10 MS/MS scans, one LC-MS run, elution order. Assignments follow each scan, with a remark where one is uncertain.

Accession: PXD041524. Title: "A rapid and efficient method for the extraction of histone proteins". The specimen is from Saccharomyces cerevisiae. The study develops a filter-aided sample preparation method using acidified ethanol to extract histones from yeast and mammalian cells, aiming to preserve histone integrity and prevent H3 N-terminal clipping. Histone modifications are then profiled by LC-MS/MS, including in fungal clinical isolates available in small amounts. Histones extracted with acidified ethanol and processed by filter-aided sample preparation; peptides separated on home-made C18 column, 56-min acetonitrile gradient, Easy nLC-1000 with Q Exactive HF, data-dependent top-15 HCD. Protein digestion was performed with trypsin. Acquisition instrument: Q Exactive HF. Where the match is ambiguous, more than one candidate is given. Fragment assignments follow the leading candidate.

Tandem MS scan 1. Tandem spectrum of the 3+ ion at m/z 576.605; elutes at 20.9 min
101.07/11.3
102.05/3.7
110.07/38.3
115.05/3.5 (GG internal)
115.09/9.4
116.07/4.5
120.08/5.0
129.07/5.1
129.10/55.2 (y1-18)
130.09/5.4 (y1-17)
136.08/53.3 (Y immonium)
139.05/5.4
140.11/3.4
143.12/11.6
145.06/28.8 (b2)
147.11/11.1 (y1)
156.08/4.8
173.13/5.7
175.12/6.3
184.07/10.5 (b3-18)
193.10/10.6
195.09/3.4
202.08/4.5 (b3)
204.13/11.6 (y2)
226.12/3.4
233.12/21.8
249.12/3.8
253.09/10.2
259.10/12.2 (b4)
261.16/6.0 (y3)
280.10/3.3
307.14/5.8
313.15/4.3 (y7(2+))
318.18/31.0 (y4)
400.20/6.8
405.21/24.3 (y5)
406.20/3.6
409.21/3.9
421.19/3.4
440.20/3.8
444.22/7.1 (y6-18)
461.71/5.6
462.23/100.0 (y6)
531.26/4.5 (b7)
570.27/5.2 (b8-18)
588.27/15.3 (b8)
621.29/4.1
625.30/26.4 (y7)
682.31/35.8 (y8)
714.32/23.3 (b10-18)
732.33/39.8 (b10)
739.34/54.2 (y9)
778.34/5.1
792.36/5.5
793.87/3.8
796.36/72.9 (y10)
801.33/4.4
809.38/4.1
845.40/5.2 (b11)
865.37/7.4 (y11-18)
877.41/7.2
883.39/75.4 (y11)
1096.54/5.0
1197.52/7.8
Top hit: GSGGGSKGGSISGGGYGSGGGK, 0.99
PTMs: none | Theoretical neutral mass: 1726.7871 Da

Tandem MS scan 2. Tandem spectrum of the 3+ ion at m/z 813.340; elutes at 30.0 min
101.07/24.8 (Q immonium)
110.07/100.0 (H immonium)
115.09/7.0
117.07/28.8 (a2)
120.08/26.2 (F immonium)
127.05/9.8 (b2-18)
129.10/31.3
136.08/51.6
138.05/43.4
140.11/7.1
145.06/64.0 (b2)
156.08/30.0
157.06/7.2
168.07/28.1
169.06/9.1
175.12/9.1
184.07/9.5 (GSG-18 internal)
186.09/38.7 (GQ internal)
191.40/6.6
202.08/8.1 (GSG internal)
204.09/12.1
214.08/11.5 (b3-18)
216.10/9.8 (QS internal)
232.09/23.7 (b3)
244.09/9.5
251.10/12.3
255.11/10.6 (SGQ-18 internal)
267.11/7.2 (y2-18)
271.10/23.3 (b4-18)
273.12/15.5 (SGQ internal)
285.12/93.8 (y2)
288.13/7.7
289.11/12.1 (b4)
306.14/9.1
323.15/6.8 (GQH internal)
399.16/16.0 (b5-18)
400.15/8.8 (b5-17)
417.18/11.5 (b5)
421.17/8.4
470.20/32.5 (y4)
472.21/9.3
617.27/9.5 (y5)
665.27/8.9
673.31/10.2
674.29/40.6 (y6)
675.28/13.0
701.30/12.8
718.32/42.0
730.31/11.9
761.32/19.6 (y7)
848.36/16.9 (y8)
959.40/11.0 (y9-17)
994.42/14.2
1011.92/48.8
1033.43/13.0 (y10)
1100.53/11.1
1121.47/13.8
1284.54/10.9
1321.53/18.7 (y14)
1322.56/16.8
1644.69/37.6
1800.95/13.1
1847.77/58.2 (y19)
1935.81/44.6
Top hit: SGSGQSSGFGQHGSGSGQSSGFGQHE, 0.99
PTMs: none | Theoretical neutral mass: 2436.9915 Da

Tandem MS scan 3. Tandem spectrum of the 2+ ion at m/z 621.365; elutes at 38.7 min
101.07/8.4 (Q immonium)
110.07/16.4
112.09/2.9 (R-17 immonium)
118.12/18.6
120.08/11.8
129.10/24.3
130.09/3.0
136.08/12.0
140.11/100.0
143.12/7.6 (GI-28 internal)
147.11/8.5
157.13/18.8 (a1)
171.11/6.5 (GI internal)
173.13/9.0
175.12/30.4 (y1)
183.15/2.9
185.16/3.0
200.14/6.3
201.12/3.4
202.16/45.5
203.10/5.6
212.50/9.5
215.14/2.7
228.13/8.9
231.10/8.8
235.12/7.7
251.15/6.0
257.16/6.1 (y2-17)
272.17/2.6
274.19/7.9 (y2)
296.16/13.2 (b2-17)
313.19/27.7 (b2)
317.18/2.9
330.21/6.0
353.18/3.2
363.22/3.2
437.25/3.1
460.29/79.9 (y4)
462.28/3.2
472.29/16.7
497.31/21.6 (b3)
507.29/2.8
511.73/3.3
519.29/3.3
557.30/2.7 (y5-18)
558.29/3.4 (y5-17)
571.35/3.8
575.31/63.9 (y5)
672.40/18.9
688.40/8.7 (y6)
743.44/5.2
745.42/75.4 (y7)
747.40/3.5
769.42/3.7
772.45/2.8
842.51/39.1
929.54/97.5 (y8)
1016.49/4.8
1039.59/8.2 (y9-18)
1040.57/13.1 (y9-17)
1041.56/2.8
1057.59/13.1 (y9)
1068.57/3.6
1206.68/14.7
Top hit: K[+56.0262]QK[+56.0262]GIDSVVR, 0.90
PTMs: propionylation on K1 and propionylation on K3 | Theoretical neutral mass: 1240.7139 Da

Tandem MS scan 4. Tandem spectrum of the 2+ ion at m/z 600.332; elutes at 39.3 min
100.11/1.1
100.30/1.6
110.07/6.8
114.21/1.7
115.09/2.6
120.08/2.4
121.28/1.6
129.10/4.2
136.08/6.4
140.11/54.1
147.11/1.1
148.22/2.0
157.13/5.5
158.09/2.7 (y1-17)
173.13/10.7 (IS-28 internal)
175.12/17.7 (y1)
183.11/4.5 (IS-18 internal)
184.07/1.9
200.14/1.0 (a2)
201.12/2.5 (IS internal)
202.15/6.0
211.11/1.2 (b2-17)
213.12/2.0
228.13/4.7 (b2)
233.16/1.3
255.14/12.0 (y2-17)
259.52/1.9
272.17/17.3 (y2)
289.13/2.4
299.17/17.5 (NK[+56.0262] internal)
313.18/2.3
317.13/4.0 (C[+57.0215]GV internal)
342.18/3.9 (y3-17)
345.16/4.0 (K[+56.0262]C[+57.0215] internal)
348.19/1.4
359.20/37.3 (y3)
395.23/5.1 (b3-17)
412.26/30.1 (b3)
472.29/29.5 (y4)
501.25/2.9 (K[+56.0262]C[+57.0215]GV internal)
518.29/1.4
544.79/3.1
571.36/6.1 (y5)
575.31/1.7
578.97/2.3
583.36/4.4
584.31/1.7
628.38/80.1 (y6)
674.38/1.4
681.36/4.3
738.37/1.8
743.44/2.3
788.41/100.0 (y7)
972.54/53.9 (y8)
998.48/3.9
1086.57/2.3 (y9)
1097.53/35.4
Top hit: LNK[+56.0262]C[+57.0215]GVISPR, 0.90
PTMs: propionylation on K3 and carbamidomethylation on C4 | Theoretical neutral mass: 1198.6492 Da

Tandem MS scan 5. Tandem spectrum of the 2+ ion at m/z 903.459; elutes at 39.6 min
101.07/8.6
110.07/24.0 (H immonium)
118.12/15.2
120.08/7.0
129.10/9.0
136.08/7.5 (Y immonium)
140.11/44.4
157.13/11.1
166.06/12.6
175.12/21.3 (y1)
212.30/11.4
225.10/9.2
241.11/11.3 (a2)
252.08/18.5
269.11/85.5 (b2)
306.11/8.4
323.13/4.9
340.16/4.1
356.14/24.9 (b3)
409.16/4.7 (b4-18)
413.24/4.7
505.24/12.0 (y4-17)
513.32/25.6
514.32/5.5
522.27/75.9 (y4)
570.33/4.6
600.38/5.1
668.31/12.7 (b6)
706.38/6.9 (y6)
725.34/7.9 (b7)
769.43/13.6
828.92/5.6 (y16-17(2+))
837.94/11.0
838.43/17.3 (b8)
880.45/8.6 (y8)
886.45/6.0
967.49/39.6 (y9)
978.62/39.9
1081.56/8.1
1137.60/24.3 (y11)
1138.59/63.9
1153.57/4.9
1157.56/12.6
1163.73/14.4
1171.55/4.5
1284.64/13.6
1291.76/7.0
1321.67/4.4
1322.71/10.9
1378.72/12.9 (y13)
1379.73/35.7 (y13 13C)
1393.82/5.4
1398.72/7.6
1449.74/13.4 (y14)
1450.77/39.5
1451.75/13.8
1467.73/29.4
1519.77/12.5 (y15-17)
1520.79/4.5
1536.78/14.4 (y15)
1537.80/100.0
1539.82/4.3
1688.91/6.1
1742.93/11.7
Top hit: MHSAGK[+56.0262]GISSSAIPYSR at M+1, 0.90
PTMs: propionylation on K6 | Theoretical neutral mass: 1803.8938 Da

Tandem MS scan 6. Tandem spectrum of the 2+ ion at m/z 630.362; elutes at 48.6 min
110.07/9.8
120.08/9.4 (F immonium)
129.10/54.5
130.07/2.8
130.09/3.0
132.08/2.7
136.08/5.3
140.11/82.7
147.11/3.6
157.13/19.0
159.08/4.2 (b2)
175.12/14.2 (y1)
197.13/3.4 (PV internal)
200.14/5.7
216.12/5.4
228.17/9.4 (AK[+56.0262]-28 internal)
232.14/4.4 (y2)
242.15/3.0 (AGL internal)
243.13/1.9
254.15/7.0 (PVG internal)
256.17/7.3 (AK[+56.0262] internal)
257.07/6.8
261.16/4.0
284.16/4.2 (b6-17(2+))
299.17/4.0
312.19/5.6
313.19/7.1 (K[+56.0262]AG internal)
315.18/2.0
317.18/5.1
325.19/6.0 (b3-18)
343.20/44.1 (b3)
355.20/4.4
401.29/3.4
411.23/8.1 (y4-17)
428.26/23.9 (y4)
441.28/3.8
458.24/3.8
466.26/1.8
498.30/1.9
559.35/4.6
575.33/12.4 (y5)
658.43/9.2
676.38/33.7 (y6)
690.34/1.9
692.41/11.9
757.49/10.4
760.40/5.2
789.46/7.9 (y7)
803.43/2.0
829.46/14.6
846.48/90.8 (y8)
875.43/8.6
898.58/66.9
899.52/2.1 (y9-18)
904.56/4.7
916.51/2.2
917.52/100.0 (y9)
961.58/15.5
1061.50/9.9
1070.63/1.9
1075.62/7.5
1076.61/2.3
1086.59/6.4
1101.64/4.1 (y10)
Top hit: SAK[+56.0262]AGLTFPVGR, 0.90
PTMs: propionylation on K3 | Theoretical neutral mass: 1258.7034 Da

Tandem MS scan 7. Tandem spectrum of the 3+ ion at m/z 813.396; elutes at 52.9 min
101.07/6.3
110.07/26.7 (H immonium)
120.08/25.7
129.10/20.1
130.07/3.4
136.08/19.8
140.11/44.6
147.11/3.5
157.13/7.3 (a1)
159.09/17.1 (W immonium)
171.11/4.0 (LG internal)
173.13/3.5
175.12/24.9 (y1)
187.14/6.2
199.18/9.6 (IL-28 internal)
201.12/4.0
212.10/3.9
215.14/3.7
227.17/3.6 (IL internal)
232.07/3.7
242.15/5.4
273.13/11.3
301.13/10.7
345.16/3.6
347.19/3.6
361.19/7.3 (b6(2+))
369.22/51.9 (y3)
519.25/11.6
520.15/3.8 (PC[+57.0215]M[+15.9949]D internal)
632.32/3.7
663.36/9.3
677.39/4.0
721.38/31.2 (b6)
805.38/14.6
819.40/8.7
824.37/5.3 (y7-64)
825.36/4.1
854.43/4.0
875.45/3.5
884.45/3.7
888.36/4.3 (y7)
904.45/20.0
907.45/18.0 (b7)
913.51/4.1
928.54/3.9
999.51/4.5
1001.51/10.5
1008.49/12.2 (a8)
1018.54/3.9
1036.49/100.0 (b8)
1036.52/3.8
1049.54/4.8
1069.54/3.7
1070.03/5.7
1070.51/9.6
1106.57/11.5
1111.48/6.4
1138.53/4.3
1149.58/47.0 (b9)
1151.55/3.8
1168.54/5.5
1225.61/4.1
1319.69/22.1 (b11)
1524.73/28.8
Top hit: K[+56.0262]RGEGHWEILGVMPC[+57.0215]M[+15.9949]DPPR at M+1, 0.35

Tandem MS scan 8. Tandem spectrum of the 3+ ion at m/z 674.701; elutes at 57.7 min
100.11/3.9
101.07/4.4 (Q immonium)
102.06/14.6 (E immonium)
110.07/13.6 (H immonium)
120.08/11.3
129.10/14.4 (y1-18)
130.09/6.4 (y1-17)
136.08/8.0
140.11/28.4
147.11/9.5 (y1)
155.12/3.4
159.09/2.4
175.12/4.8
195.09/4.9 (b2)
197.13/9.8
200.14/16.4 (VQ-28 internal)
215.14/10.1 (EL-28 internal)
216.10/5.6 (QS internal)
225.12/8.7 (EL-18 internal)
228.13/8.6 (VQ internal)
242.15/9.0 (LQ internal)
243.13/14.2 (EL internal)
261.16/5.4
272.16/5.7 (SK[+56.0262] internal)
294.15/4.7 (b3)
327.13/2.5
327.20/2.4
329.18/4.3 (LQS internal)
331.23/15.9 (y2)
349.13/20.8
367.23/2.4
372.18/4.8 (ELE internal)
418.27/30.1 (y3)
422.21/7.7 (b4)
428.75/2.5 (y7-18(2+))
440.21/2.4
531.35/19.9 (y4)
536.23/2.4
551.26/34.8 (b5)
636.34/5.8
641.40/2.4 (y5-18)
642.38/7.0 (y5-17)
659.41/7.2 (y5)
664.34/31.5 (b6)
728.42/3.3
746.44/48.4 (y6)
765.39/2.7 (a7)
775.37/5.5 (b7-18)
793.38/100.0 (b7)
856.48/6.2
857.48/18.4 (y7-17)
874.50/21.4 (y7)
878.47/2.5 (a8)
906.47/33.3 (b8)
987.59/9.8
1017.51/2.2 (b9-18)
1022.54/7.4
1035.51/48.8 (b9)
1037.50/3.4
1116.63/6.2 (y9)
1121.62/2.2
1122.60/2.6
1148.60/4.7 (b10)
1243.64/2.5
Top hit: HGVQELEIELQSQLSK[+56.0262]K, 0.90
PTMs: propionylation on K16 | Theoretical neutral mass: 2021.0793 Da

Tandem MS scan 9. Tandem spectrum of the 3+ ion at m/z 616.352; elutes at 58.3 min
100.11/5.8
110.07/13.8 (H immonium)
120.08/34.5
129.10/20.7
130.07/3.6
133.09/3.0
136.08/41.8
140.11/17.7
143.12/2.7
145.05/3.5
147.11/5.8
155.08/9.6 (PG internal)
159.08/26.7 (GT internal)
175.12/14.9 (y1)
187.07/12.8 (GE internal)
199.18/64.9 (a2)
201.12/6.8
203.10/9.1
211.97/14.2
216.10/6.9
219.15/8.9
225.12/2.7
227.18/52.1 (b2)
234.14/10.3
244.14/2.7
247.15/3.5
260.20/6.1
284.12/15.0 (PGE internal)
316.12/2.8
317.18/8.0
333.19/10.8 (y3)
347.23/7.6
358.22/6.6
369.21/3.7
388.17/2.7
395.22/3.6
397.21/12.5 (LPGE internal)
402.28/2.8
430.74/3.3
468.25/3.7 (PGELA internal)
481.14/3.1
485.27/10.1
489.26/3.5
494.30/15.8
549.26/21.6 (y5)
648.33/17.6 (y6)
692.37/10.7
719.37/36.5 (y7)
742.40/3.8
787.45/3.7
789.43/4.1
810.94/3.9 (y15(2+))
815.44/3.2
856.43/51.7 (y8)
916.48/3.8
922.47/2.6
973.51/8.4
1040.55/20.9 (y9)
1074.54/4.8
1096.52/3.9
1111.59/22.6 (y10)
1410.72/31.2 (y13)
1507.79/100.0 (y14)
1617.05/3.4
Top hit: LILPGELAK[+56.0262]HAVSEGTR, 0.90
PTMs: propionylation on K9 | Theoretical neutral mass: 1846.0312 Da

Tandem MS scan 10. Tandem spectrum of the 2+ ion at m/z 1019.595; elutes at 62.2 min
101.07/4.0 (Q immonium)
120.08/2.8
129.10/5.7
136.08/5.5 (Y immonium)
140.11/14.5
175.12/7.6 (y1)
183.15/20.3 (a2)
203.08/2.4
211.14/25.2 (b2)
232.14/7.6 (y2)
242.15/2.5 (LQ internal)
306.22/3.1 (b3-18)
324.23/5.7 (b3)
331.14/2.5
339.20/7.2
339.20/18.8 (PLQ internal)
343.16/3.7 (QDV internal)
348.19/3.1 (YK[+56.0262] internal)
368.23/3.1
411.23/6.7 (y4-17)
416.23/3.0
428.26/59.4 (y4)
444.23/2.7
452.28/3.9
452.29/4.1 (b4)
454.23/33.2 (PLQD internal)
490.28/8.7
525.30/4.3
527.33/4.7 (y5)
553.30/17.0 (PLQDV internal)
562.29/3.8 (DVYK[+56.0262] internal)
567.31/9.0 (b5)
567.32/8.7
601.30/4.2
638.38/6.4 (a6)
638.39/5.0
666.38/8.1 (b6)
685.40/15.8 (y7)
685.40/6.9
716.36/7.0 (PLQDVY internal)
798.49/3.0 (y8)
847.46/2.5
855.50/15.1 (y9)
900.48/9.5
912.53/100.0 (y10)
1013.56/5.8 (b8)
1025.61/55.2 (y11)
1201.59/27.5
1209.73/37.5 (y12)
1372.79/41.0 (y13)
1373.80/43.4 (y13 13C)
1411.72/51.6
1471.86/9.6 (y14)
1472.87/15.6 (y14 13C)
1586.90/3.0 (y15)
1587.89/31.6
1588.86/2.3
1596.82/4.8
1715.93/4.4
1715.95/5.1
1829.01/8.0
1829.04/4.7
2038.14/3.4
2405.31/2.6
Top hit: LPLQDVYK[+56.0262]IGGIGTVPVGR, 0.90
PTMs: propionylation on K8 | Theoretical neutral mass: 2037.1623 Da